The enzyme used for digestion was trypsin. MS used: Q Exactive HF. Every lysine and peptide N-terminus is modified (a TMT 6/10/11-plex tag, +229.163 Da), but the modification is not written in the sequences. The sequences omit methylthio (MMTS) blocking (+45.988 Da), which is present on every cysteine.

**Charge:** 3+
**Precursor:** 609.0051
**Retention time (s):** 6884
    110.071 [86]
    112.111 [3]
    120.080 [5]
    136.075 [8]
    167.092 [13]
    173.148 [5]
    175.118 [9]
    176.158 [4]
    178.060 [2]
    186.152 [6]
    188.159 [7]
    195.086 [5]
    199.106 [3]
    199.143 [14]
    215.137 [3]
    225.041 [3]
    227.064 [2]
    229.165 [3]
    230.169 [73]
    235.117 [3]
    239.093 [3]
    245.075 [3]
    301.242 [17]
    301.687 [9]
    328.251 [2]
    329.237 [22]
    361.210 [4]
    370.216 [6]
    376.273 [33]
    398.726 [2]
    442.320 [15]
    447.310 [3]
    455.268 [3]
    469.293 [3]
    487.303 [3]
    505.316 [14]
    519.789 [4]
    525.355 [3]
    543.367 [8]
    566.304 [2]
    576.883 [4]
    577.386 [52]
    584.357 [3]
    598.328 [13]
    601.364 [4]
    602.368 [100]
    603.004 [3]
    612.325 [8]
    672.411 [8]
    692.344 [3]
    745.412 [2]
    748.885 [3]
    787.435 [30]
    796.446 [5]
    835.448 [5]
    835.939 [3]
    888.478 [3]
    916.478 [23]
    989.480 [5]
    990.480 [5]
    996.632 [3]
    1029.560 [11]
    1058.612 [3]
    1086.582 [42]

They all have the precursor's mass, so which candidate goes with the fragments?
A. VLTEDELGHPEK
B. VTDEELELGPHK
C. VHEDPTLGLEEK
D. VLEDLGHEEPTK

A, VLTEDELGHPEK.

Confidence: almost certain
Fragment matches: 376.27 y1 | 505.32 y2 | 602.37 y3 | 301.69 y3^2 | 370.22 y4^2 | 796.45 y5 | 398.73 y5^2 | 455.27 y6^2 | 519.79 y7^2 | 692.34 y10^2 | 748.89 y11^2 | 329.24 b1 | 442.32 b2 | 543.37 b3 | 672.41 b4 | 787.44 b5 | 916.48 b6 | 1029.56 b7 | 1086.58 b8 | 612.33 b9^2 | 487.30 y2-H2O | 584.36 y3-H2O | 361.21 y4-H2O^2 | 525.36 b3-H2O | 301.24 a1 | 888.48 a6 | 603.00 parent-H2O^3 | 167.09 internal-GH-CO | 195.09 internal-GH | 215.14 internal-LT | 227.06 internal-ED-H2O | 235.12 internal-HP | 245.08 internal-ED | 110.07 Imm-H | 230.17 tag ion